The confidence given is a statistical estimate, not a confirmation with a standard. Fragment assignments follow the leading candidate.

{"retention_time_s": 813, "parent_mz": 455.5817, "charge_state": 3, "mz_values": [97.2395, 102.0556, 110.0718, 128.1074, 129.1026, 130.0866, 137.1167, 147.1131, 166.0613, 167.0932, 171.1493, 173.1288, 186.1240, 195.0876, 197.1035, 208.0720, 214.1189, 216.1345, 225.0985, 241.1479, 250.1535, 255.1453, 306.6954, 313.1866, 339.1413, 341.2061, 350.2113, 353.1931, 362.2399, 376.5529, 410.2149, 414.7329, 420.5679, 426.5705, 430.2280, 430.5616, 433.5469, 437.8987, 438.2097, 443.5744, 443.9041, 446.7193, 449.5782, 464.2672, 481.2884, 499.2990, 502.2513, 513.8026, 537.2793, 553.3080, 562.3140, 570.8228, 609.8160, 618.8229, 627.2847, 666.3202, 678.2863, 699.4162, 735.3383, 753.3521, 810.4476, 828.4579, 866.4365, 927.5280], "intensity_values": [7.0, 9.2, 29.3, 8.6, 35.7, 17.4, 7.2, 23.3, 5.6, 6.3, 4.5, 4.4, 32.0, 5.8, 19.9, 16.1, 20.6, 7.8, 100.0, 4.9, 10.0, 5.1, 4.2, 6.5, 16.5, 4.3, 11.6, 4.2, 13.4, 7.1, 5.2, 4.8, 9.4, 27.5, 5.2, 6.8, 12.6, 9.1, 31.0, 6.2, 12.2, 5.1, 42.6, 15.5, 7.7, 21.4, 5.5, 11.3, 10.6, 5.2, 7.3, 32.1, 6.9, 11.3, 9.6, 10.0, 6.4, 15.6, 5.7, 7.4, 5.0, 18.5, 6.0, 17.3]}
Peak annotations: 147.1131: y1 +K; 362.2399: y3 +SK; 499.2990: y4 +H; 250.1535: y4++; 306.6954: y5++ +L; 699.4162: y6 +S; 350.2113: y6++; 828.4579: y7 +E; 414.7329: y7++; 927.5280: y8 +V; 464.2672: y8++; 513.8026: y9++ +V; 570.8228: y10++ +N; 426.5705: y11+++ +H; 225.0985: b2 +SH; 339.1413: b3 +N; 438.2097: b4 +V; 537.2793: b5 +V; 666.3202: b6 +E; 753.3521: b7 +S; 866.4365: b8 +L; 502.2513: b9++ +H; 609.8160: b11++ +SK; 129.1026: y1-H2O; 130.0866: y1-NH3; 481.2884: y4-H2O; 241.1479: y4-H2O++; 341.2061: y6-H2O++; 810.4476: y7-H2O; 562.3140: y10-NH3++; 735.3383: b7-H2O; 197.1035: a2; 410.2149: a4; 449.5782: precursor-H2O+++; 186.1240: internal NV-CO; 214.1189: internal NV; 216.1345: internal SK; 313.1866: internal NVV; 353.1931: internal HSK; 102.0556: imm E; 110.0718: imm H
Peptide: SHNVVESLHSKK (0.99)
Mods: none; Formula: C58H97N19O19; Matched intensity: 79%; Backbone bonds with an ion: 10 of 11; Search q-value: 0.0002

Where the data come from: Species: Drosophila melanogaster. The digest was prepared with trypsin. Instrument: Q Exactive Plus, HCD.